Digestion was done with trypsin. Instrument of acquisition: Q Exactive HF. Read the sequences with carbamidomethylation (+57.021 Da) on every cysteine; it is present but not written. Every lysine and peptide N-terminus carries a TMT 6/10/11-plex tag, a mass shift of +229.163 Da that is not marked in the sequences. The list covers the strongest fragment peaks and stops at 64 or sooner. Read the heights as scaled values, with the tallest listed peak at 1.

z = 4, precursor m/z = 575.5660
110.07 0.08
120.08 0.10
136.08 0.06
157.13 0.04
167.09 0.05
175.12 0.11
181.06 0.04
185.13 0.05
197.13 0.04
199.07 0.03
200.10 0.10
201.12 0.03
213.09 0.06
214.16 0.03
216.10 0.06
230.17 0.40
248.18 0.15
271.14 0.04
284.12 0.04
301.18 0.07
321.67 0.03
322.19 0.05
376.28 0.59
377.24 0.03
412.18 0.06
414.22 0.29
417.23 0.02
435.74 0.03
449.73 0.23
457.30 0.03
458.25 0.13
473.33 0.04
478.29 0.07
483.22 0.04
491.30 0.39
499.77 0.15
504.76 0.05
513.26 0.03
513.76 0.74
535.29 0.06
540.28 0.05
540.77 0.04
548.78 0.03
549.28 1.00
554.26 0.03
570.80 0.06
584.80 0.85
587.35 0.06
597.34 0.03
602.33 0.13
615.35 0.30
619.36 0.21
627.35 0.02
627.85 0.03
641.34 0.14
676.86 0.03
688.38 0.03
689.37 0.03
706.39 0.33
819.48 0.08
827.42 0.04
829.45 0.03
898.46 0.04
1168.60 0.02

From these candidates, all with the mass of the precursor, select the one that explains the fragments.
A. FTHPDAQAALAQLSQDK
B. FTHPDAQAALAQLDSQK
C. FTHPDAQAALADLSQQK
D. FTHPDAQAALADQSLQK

Result: A, FTHPDAQAALAQLSQDK. Matched b and y ions per candidate: 18 for A, 16 for B, 14 for C and 14 for D.

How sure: 99%
Peak labels:
  549.28 b8++
  584.80 b9++
  513.76 b7++
  376.28 y1
  230.17 cleaved tag
  491.30 y2
  706.39 y4
  615.35 b3
  414.22 b5++
  449.73 b6++
  619.36 y3
  641.34 b10++
  602.33 y3-NH3
  200.10 internal AQ
  120.08 F immonium
  819.48 y5
  110.07 H immonium
  478.29 b2
  301.18 y3-H2O++
  587.35 a3
  412.18 internal PDAQ
  216.10 internal SQ
  213.09 internal PD
  504.76 b7-H2O++
  540.28 b8-H2O++
  185.13 internal AL
  898.46 b6
  157.13 internal AL-CO
  284.12 internal PDA
  540.77 b8-NH3++
  827.42 b5
  483.22 internal PDAQA
  271.14 internal AQA
  201.12 internal LS
  676.86 b11++
  377.24 b1
  689.37 y4-NH3
  554.26 internal PDAQAA
  597.34 b3-H2O
  688.38 y4-H2O
  1168.60 b9